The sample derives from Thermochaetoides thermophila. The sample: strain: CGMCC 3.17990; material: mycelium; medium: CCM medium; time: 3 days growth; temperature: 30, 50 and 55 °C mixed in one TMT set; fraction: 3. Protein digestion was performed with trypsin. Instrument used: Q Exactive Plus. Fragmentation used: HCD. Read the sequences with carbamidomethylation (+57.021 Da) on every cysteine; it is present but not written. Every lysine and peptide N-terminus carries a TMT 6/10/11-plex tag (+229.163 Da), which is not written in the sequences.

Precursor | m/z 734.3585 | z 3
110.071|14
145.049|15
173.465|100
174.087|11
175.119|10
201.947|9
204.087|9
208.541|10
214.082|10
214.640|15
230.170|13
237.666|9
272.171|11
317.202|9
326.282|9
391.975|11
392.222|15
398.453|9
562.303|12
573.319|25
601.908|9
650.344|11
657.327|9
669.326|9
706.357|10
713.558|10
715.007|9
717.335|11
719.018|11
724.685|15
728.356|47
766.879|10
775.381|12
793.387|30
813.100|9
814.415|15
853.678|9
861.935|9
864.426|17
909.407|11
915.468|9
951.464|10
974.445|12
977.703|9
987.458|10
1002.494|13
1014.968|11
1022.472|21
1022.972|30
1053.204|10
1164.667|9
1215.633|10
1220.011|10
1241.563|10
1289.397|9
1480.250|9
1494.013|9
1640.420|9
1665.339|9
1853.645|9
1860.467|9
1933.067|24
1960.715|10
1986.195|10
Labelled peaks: y1 (175.119), y3^2 (214.640), tag ion (230.170), y2 (272.171), b1 (317.202), b4 (562.303), y13^2 (669.326), b6 (706.357), precursor-H2O^3 (728.356), b7-H2O (775.381), b7 (793.387), y7-NH3 (814.415), b8 (864.426), y8-NH3 (915.468), b9 (951.464), y9-NH3 (1002.494)
Hits:
1. SSSASGSASGSSSTTSTNRPR: 90%
PTMs: only the fixed ones
Calculated mass: 2200.0519 Da
Mass error: +0.8 ppm
Bonds covered: 9 of 20
Species: Chaetomium thermophilum
Residues the ladder does not order: S2-A4, S5-G6, G10-N18